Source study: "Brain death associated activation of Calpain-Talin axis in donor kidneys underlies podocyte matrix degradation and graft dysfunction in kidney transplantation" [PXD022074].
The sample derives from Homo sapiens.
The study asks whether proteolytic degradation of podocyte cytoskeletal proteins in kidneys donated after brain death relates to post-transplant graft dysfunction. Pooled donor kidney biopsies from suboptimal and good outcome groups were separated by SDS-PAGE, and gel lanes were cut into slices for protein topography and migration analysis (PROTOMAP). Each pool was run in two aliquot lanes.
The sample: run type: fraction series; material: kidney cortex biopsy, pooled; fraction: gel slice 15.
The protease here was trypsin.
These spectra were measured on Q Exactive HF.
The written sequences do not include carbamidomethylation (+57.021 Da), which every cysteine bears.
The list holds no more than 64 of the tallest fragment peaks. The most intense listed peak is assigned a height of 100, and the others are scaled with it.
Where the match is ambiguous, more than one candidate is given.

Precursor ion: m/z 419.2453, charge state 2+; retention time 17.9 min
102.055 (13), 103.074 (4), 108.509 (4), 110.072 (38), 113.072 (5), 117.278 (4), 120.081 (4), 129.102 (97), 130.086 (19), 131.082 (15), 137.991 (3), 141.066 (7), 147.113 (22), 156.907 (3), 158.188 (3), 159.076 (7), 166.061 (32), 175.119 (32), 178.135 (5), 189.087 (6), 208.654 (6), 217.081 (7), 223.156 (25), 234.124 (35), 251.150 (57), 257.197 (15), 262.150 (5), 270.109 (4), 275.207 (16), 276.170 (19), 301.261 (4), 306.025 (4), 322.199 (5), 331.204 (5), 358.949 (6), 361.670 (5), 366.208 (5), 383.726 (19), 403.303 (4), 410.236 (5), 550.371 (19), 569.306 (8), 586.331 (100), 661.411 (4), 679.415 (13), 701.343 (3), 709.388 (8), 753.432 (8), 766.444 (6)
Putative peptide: ASEFKKK, 99%
Mods: none | Calculated monoisotopic mass: 836.4756 Da | Mass error: +0.5 ppm | Protein: Aquaporin-1 (AQP1, P29972) | Protein positions: 2-8
Assignments:
102.055 13 imm. E
103.074 4 unknown
108.509 4 unknown
110.072 38 unknown
113.072 5 unknown
117.278 4 unknown
120.081 4 imm. F
129.102 97 y1-H2O
130.086 19 y1-NH3
131.082 15 a2
137.991 3 unknown
141.066 7 b2-H2O
147.113 22 y1
156.907 3 unknown
158.188 3 unknown
159.076 7 b2
166.061 32 unknown
175.119 32 unknown
178.135 5 unknown
189.087 6 unknown
208.654 6 unknown
217.081 7 unknown
223.156 25 unknown
234.124 35 unknown
251.150 57 unknown
257.197 15 y2-H2O
262.150 5 unknown
270.109 4 b3-H2O
275.207 16 y2
276.170 19 unknown
301.261 4 unknown
306.025 4 unknown
322.199 5 unknown
331.204 5 y5-H2O++
358.949 6 unknown
361.670 5 unknown
366.208 5 unknown
383.726 19 y6++
403.303 4 y3
410.236 5 precursor-H2O++
550.371 19 y4
569.306 8 unknown
586.331 100 unknown
661.411 4 unknown
679.415 13 y5
701.343 3 unknown
709.388 8 unknown
753.432 8 unknown
766.444 6 y6